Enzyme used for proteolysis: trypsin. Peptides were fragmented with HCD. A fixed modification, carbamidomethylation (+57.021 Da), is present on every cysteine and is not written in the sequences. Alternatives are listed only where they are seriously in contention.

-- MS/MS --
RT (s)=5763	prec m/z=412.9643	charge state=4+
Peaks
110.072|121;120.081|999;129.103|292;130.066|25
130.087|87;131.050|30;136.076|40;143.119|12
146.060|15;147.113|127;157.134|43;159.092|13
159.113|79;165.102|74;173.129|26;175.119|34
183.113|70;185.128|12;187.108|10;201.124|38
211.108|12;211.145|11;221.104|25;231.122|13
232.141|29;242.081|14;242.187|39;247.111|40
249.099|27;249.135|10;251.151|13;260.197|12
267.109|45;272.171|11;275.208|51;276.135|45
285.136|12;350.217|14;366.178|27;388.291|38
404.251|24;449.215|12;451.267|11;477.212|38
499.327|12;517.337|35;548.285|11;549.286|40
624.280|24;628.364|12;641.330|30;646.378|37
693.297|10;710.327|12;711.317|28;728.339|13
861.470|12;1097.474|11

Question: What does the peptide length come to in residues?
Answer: 13 residues in total.

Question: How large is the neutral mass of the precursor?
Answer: Computed: 1647.828 Da. Method: (m/z − 1.00728) × 4.

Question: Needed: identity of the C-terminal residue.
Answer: Lysine [K].

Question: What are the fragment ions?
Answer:
- 147.113: y1
- 275.208: y2
- 388.291: y3
- 517.337: y4
- 646.378: y5
- 861.470: y7
- 276.135: b2
- 129.103: y1-H2O
- 130.087: y1-NH3
- 499.327: y4-H2O
- 628.364: y5-H2O
- 624.280: b5-NH3
- 242.187: internal LK
- 249.099: internal EH-H2O
- 267.109: internal EH
- 285.136: internal HF
- 366.178: internal VEH
- 110.072: Imm-H
- 120.081: Imm-F

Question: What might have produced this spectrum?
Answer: FQVEHFSQEELKK
Estimated confidence: near certain

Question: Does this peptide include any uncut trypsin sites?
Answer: Cleavage was missed after K12, for a total of 1.

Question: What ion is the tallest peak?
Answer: The annotation at m/z 120.081 is Imm-F, which stands for the immonium ion of phenylalanine.